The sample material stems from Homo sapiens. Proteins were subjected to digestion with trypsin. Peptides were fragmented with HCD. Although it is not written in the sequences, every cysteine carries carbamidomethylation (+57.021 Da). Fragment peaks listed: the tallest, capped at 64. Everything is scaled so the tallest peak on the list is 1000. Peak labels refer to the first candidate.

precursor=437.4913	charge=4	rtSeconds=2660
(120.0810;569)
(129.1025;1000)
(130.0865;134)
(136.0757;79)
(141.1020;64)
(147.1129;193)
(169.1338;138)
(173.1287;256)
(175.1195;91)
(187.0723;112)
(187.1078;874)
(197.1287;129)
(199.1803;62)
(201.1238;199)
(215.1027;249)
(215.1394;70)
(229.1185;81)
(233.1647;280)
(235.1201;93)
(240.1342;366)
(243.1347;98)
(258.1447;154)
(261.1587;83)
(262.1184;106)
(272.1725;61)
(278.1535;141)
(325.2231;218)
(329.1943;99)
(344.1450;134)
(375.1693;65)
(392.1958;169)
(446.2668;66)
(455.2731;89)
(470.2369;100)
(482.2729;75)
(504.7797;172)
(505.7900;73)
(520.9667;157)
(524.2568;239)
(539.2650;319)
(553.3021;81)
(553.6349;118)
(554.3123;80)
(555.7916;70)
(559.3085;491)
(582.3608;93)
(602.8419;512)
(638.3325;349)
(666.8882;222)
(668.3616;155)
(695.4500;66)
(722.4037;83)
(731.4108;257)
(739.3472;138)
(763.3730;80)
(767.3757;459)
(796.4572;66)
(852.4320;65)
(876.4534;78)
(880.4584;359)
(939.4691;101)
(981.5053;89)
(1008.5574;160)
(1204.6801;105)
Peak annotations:
  147.1129 y1
  278.1535 y2
  392.1958 y3
  539.2650 y4
  638.3325 y5
  767.3757 y6
  880.4584 y7
  1008.5574 y8
  504.7797 y8++
  554.3123 y9++
  1204.6801 y10
  602.8419 y10++
  666.8882 y11++
  731.4108 y12++
  520.9667 y13+++
  559.3085 y14+++
  187.0723 b2
  129.1025 y1-H2O
  130.0865 y1-NH3
  375.1693 y3-NH3
  722.4037 y12-H2O++
  258.1447 a3
  169.1338 internal-PV-CO
  187.1078 internal-N[+0.9840]V-CO
  197.1287 internal-PV
  201.1238 internal-VE-CO
  215.1027 internal-N[+0.9840]V
  215.1394 internal-LE-CO
  229.1185 internal-VE
  243.1347 internal-LE
  262.1184 internal-FN
  325.2231 internal-KPV
  344.1450 internal-N[+0.9840]VE
  120.0810 imm. F
Potential peptides:
1) AN[+0.9840]VEKPVKLEVFNMK - high, 99%
Modified residues: deamidation on N2 | Molecular formula: C79H131N19O23S | Share of listed intensity explained: 72% | Bond coverage: 14 of 14 | Protein: Golgi reassembly-stacking protein 1 (GORASP1, Q9BQQ3) | Position in protein: 61-75 | Protein's organism: Homo sapiens | Observed mass: 1745.936 Da | Order not fixed by the main ion series: none